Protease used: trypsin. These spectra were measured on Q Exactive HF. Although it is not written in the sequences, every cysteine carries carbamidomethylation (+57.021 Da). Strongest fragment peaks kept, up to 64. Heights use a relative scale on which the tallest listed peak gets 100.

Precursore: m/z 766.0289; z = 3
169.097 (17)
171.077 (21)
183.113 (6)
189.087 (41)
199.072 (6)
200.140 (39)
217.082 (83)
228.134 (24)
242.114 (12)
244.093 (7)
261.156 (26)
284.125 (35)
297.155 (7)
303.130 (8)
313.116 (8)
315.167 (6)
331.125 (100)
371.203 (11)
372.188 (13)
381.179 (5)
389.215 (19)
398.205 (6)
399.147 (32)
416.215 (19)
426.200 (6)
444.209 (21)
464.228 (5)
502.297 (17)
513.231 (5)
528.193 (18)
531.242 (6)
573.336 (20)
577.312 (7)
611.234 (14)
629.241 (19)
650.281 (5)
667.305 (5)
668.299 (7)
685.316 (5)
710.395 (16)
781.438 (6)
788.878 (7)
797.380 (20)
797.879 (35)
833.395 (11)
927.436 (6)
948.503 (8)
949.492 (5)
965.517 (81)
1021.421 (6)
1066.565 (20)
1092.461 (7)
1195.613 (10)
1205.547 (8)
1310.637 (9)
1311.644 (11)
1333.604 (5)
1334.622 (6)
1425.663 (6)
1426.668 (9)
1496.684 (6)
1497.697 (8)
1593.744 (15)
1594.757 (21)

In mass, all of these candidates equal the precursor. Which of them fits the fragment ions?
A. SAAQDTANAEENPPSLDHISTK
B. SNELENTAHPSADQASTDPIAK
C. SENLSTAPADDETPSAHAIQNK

The answer is C.

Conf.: 99%
Annotated peaks:
- 169.097: int AP
- 189.087: a2
- 199.072: b2-H2O
- 200.140: int NL-CO
- 217.082: b2
- 228.134: int NL
- 244.093: int EN
- 261.156: y2
- 284.125: int PAD
- 297.155: int NLS-H2O
- 303.130: a3
- 313.116: b3-H2O
- 315.167: int NLS
- 331.125: b3
- 371.203: y3-H2O
- 372.188: y3-NH3
- 389.215: y3
- 416.215: a4
- 426.200: b4-H2O
- 444.209: b4
- 464.228: int PSAHA
- 502.297: y4
- 513.231: b5-H2O
- 528.193: int PADDE
- 531.242: b5
- 573.336: y5
- 577.312: int PSAHAI
- 629.241: int PADDET
- 685.316: b7-H2O
- 710.395: y6
- 781.438: y7
- 797.380: y15++
- 797.879: y15++ isotope
- 965.517: y9
- 1066.565: y10
- 1195.613: y11
- 1310.637: y12
- 1311.644: y12 isotope
- 1425.663: y13
- 1426.668: y13 isotope
- 1593.744: y15
- 1594.757: y15 isotope